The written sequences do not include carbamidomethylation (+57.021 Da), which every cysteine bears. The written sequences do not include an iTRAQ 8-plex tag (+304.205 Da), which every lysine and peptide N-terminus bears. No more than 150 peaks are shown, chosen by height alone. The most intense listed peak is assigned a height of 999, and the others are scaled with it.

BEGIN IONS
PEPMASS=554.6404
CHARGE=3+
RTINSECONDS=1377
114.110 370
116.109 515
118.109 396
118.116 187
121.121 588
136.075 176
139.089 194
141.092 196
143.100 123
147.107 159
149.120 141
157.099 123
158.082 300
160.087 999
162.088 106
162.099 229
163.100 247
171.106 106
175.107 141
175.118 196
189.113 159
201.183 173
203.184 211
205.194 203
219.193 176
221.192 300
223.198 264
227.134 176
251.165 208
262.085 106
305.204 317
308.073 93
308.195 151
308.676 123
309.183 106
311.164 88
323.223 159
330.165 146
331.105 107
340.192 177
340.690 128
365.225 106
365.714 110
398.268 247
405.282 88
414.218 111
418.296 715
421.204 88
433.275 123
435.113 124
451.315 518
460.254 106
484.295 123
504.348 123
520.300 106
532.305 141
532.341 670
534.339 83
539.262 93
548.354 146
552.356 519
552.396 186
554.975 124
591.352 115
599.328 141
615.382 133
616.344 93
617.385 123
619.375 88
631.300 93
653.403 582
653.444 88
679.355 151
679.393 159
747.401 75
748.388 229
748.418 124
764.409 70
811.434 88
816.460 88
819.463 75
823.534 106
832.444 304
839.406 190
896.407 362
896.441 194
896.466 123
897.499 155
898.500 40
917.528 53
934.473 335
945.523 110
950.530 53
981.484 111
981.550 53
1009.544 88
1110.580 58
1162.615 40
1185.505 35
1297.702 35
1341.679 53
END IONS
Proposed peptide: INM[Oxidation]CGLTTK
Confidence in the match: 0.99
PTMs: oxidation on M3; Intensity explained: 31%; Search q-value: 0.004; Precursor neutral mass: 1660.899 Da; Stretches of unproven order: M3-C4
Interpreted peaks: 418.296 (b1); 532.341 (b2); 121.121 (reporter ion); 653.403 (y3); 552.356 (y2); 451.315 (y1); 116.109 (reporter ion); 118.109 (reporter ion); 114.110 (reporter ion); 896.441 (b5); 839.406 (b4); 118.116 (reporter ion); 504.348 (a2); 823.534 (y5); 1110.580 (b7)

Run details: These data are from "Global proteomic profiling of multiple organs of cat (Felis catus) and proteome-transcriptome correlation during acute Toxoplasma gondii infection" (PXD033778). Origin (species): Felis catus. Conditions of this sample: time: 7 days post-infection. Protein cleavage by trypsin. The instrument used was TripleTOF 5600.